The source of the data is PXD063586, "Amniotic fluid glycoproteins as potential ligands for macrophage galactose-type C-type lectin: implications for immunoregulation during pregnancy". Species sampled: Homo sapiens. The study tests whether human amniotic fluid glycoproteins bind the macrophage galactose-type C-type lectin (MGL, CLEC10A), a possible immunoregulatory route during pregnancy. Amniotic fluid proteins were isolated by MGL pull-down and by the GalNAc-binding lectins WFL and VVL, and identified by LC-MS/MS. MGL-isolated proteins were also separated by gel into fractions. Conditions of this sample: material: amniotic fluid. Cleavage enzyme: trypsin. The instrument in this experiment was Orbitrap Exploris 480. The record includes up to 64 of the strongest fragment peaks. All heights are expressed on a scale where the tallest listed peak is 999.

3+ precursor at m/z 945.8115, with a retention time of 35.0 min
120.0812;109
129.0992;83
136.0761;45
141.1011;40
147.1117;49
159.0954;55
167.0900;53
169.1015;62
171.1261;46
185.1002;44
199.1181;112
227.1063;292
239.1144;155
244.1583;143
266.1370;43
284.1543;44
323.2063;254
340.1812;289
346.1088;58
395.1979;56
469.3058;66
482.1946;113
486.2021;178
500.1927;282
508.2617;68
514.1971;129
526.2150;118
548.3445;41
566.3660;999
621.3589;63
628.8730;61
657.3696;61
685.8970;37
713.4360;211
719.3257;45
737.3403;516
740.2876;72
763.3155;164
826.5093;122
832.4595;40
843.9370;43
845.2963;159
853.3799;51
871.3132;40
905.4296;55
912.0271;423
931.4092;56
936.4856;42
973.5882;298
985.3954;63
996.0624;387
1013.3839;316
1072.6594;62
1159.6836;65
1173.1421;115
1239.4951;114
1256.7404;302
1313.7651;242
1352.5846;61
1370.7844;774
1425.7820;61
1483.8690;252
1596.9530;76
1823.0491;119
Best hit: THTC(+57.02)PPC(+47.98)PAPELLGGPSVFLFPPKPK, probability 85%
Molecular formula: C130H199N31O36S2
Monoisotopic mass: 2834.4135 Da
Bonds covered: 15 of 25
Measured neutral mass: 2834.413 Da
Order not shown by the fragments: T1-H2, T3-C4, P5-C7, P8-A9, P10-E11, F19-L20, P22-P25
Assignments:
m/z 566.37: y5
m/z 1370.78: y13
m/z 912.03: y17²⁺
m/z 1013.38: b9
m/z 1256.74: y11
m/z 973.59: y8
m/z 500.19: b4
m/z 323.21: PPK internal
m/z 1483.87: y14
m/z 1313.77: y12
m/z 713.44: y6
m/z 845.30: b7
m/z 239.11: b2
m/z 514.20: PPC(+47.98)PA internal
m/z 1823.05: y17
m/z 120.08: immonium F
m/z 1596.95: y15
m/z 1159.68: y10
m/z 621.36: PAPELL internal
m/z 1072.66: y9
m/z 628.87: y11²⁺
m/z 346.11: PPC(+47.98) internal
m/z 147.11: y1
m/z 685.90: y13²⁺